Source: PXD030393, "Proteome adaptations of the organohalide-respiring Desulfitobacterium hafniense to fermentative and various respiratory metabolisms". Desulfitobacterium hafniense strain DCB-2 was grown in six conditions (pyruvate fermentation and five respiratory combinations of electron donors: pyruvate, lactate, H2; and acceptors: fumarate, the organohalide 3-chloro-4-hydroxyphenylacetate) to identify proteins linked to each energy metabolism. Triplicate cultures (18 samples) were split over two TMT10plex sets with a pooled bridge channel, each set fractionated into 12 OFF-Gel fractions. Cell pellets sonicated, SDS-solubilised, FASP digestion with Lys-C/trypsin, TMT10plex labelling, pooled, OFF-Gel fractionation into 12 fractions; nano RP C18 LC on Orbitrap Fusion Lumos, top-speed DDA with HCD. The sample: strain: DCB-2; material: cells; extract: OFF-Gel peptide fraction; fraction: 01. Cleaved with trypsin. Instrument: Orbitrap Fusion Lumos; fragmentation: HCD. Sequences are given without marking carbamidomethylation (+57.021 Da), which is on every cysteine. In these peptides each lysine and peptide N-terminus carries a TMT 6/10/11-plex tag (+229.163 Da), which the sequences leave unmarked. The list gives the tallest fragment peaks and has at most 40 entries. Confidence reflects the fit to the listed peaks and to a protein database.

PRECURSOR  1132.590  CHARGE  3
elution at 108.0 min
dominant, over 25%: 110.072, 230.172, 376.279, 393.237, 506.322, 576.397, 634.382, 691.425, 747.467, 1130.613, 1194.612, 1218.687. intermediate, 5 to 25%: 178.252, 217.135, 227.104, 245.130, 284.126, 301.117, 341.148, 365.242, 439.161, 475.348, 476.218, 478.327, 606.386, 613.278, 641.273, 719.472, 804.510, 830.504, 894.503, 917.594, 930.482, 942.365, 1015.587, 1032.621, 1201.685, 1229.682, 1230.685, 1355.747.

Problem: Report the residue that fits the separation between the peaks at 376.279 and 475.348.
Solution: gap=99.069; residue=valine (V); residue mass=99.068

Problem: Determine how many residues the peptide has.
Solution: Its length is 26 residues.

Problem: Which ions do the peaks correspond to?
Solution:
376.279	y1 +K
475.348	y2 +V
576.397	y3 +T
691.425	y4 +D
804.510	y5 +I
917.594	y6 +L
1032.621	y7 +D
1218.687	y9 +GE
1355.747	y10 +H
393.237	b1 +Y
506.322	b2 +L
634.382	b3 +Q
747.467	b4 +L
894.503	b5 +M[+15.9949]
1194.612	b8 +GQD
1015.587	y7-NH3
830.504	b5-CH4SO
1130.613	b8-CH4SO
1229.682	b9-CH4SO
365.242	a1
478.327	a2
606.386	a3
719.472	a4
217.135	int(PF-CO)
227.104	int(PE)
245.130	int(PF)
284.126	int(PEG)
301.117	int(GQD)
341.148	int(PEGG)
439.161	int(HGED)
641.273	int(PEGGYH)
110.072	imm. H
230.172	intact tag
1230.685	b9-CH4SO M+1

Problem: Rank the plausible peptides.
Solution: YLQLM[+15.9949]GQDVPFPEGGYHGEDLIDTVK 99%

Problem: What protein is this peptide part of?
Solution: Arginine--tRNA ligase (argS, B8FZ89), residues 190 to 215.

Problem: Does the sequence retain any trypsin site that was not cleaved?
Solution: No missed cleavages.

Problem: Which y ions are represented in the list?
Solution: y1, y2, y3, y4, y5, y6, y7, y9 and y10.